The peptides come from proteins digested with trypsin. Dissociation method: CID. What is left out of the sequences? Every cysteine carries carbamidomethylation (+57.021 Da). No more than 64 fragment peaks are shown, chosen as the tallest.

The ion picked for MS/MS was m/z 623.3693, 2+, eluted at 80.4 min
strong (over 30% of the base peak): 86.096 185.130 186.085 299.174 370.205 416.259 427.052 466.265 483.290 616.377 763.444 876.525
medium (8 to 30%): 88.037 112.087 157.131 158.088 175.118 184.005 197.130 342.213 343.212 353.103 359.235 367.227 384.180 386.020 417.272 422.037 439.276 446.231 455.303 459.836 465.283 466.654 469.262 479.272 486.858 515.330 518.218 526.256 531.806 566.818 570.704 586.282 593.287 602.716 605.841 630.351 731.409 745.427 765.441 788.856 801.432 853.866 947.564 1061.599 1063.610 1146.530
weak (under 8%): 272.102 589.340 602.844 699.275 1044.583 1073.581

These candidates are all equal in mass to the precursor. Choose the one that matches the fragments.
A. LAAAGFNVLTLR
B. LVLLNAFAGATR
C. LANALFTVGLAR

(C)
Matched b and y ion counts: 4 for A, 2 for B and 16 for C.

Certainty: 0.99
Fragment ions: L/I immonium = 86.10 | R-NH3 immonium = 112.09 | a2 = 157.13 | y1 = 175.12 | b2 = 185.13 | internal AN = 186.09 | b3 = 299.17 | y3-NH3 = 342.21 | y3 = 359.24 | b4 = 370.21 | y4 = 416.26 | b5-H2O = 465.28 | b5-NH3 = 466.27 | b5 = 483.29 | y5 = 515.33 | y11++ = 566.82 | y6 = 616.38 | b6 = 630.35 | b7 = 731.41 | y7-H2O = 745.43 | y7 = 763.44 | y8 = 876.53 | y9 = 947.56 | y10-NH3 = 1044.58 | y10 = 1061.60